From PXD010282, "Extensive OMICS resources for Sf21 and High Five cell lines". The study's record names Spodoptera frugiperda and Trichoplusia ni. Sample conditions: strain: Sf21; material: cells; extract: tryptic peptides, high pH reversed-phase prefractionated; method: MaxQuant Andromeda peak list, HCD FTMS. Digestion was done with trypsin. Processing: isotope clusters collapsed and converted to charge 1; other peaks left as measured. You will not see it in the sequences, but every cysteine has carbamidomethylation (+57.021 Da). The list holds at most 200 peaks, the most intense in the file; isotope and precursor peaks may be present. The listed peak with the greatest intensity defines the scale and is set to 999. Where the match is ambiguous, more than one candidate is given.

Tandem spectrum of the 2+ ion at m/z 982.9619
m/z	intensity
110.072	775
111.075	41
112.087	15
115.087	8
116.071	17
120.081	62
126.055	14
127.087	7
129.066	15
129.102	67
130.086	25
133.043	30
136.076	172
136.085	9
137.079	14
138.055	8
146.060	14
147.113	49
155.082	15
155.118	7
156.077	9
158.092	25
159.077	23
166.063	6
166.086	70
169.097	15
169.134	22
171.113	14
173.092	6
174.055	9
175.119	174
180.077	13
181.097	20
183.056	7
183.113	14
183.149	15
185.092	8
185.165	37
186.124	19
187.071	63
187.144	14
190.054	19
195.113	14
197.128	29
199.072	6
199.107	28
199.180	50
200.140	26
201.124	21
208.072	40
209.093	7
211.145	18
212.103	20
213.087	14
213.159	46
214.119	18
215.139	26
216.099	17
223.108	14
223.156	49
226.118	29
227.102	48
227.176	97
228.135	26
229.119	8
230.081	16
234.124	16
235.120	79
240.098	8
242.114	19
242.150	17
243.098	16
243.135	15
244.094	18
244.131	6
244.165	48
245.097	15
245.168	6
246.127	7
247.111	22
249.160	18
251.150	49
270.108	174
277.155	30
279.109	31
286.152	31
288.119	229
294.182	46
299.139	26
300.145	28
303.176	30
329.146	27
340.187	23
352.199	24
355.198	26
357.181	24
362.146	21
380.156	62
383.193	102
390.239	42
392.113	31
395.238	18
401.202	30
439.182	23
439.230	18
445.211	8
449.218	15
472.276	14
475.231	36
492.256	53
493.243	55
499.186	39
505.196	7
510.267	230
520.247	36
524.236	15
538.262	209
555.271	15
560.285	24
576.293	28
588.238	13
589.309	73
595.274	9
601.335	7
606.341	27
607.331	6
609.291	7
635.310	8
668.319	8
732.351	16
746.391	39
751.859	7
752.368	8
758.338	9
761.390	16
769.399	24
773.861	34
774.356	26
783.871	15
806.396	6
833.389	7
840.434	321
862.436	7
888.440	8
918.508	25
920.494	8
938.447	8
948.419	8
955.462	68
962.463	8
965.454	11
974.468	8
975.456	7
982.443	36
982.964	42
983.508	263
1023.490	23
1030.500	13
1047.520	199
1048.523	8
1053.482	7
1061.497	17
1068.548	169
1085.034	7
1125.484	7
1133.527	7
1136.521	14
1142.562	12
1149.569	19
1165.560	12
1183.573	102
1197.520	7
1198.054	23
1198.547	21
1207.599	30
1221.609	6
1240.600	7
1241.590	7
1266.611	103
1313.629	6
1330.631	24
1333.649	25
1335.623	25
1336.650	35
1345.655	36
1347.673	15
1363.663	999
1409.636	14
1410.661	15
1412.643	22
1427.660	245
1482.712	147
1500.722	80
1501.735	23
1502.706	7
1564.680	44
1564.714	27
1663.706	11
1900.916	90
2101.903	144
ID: DATLHPM(+15.99)DIDAYW(+3.99)LQR
Est. probability: 85%
Theoretical neutral mass: 1963.9098 Da | Precursor mass error: -0.3 ppm | Bonds covered: 13 of 15 | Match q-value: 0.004 | Neutral mass: 1963.909 Da | Order not fixed by the main ion series: D1-A2, W13-L14
What each peak is: 110.072 immonium H, 111.075 immonium H iso1, 112.087 immonium R-NH3, 136.076 immonium Y, 137.079 immonium Y iso1, 155.082 int AT-H2O, 158.092 y1-NH3, 159.077 a2, 173.092 int AT, 175.119 y1, 187.071 b2, 187.144 int TL-CO, 197.128 int TL-H2O, 201.124 int DI-CO, 215.139 int TL, 223.156 int LH-CO, 229.119 int DI, 235.120 int HP, 242.150 int LQ, 245.097 int PM(+15.99), 251.150 int LH, 270.108 b3-H2O, 286.152 y2-NH3, 288.119 b3, 303.176 y2, 352.199 int TLH, 383.193 b4-H2O, 401.202 b4, 510.267 a5, 520.247 b5-H2O, 538.262 b5, 589.309 y4-NH3, 606.341 y4, 635.310 b6, 752.368 y5-NH3, 769.399 y5, 773.861 y12-H2O^2, 774.356 y12-H2O^2 iso1, 840.434 y6, 955.462 y7, 982.964 p^2, 1068.548 y8, 1125.484 b10, 1165.560 y9-H2O, 1183.573 y9, 1266.611 y10-CH4SO, 1363.663 y11-CH4SO, 1427.660 y11, 1500.722 y12-CH4SO, 1501.735 y12-CH4SO iso1, 1564.714 y12